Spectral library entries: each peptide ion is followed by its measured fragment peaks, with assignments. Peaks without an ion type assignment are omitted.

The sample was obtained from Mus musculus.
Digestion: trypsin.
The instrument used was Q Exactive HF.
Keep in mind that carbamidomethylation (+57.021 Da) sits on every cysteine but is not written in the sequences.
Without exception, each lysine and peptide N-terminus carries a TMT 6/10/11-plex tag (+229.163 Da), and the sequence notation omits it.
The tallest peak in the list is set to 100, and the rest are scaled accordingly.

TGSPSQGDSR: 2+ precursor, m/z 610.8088
101.072 5 imm. Q
112.087 9 imm. R-NH3
158.093 18 y1-NH3
175.119 26 y1
230.171 35 tag ion
244.141 2 y2-H2O
245.125 8 y2-NH3
262.151 100 y2
303.223 6 a1
331.217 7 b1
388.239 7 b2
447.278 11 a3
457.263 3 b3-H2O
475.272 25 b3
485.200 8 int PSQGD
631.360 5 a5
659.357 8 b5
746.344 8 y7
759.422 2 a6
787.418 3 b6
833.378 3 y8
890.399 5 y9
959.467 17 b8
Estimated confidence: high

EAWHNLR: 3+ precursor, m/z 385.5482
102.055 2 imm. E
110.072 100 imm. H
112.087 6 imm. R-NH3
158.093 10 y1-NH3
159.092 77 imm. W
175.119 38 y1
200.140 19 int NL-CO
228.134 6 int NL
230.171 22 tag ion
252.109 13 int HN
270.157 9 y4^2+
271.177 5 y2-NH3
288.204 15 y2
331.218 22 a1
354.686 5 y5-NH3^2+
359.213 76 b1
363.200 6 y5^2+
365.195 2 int HNL
368.194 4 b4-H2O^2+
377.197 2 b4^2+
402.249 51 y3
430.251 56 b2
522.279 4 y4-NH3
539.306 25 y4
588.336 13 a3
616.330 9 b3
725.384 4 y5
796.428 2 y6
Estimated confidence: high